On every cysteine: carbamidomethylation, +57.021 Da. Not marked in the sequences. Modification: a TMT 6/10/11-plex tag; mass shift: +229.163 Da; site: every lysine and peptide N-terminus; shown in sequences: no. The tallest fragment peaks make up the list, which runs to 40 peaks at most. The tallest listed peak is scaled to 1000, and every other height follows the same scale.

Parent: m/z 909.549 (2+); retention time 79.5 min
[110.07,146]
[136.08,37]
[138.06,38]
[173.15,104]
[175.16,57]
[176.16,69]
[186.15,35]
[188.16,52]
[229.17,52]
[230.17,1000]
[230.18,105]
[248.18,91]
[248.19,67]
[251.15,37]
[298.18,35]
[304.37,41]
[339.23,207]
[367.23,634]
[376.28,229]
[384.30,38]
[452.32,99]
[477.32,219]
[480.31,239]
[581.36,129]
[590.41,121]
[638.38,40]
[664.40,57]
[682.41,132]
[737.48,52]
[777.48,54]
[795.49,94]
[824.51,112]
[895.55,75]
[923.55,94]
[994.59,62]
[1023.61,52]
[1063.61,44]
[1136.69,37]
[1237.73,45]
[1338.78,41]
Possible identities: {"HITTLQASFLTK": "99%"}
Theoretical neutral mass: 1817.0817 Da; From protein: Ras-related protein Rab-21 (RAB21, Q9UL25); Organism: Homo sapiens; Measured neutral mass: 1817.083 Da
Fragment annotation: immonium H at 110.07; intact tag at 230.17; a1 at 339.23; b1 at 367.23; y1 at 376.28; a2 at 452.32; y2 at 477.32; b2 at 480.31; b3 at 581.36; y3 at 590.41; b4-H2O at 664.40; b4 at 682.41; y4 at 737.48; b5-H2O at 777.48; b5 at 795.49; y5 at 824.51; y6 at 895.55; b6 at 923.55; b7 at 994.59; y7 at 1023.61; b8-H2O at 1063.61; y8 at 1136.69; y9 at 1237.73; y10 at 1338.78

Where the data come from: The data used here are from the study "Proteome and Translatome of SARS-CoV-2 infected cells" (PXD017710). The sample was obtained from Homo sapiens. Sample conditions: run type: fraction series; material: cells; fraction: 8. The peptides come from proteins digested with trypsin. Spectra were acquired by HCD fragmentation; the instrument was Q Exactive HF.